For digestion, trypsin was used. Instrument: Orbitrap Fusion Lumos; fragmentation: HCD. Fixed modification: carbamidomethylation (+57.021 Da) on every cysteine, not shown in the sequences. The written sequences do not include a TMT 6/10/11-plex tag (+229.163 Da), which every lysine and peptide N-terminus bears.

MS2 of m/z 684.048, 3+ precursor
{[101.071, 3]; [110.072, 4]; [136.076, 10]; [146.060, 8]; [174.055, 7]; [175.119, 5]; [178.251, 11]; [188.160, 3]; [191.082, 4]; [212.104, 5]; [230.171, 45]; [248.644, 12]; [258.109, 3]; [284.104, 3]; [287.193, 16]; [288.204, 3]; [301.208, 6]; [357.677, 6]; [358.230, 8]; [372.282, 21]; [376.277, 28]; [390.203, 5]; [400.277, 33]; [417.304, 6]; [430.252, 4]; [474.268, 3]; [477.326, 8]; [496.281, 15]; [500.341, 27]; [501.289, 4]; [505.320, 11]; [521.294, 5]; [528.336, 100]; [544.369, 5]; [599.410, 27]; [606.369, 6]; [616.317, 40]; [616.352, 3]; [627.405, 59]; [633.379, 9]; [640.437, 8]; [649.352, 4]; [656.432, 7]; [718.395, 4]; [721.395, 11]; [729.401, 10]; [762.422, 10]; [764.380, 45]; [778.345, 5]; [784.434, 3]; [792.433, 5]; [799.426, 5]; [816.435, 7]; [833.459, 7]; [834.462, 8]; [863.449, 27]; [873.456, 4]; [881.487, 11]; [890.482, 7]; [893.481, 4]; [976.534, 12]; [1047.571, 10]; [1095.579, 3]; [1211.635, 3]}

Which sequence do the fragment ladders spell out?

Neutral mass 2049.122 Da (precursor m/z 684.048, 3+).

y-ion ladder, read starting at the C-terminus, from H2O plus a proton (19.018):
y1 376.277: +357.259 = K(+229.16)
y2 505.320: +129.043 = E
y3 633.379: +128.059 = Q
y4 762.422: +129.043 = E
y5 890.482: +128.060 = Q
From the end of the y ladder to the whole peptide (MH+): 1159.65 = a gap that this step does not resolve

Take a proton (1.007) as the start and read the b series from the N-terminus:
b1 358.230: +357.223 = Q with the terminal +229.16
b2 521.294: +163.064 = Y
b3 649.352: +128.058 = Q
b4 764.380: +115.028 = D
b5 863.449: +99.069 = V
b6 976.534: +113.085 = L/I
b7 1047.571: +71.037 = A

b 1047.571 plus y 890.482 differs from the neutral mass plus two protons by 113.08 = L/I

The peptide QYQDVLALQEQEK is the match, with a theoretical mass of 2049.115 Da. The mass differences alone cannot distinguish L from I.

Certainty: confident
Assigned peaks:
764.380,b4
230.171,cleaved tag
376.277,y1
863.449,b5
976.534,b6
505.320,y2
762.422,y4
136.076,immonium Y
1047.571,b7
633.379,y3
358.230,b1
890.482,y5
521.294,b2
649.352,b3
873.456,y5-NH3
101.071,immonium Q
616.352,y3-NH3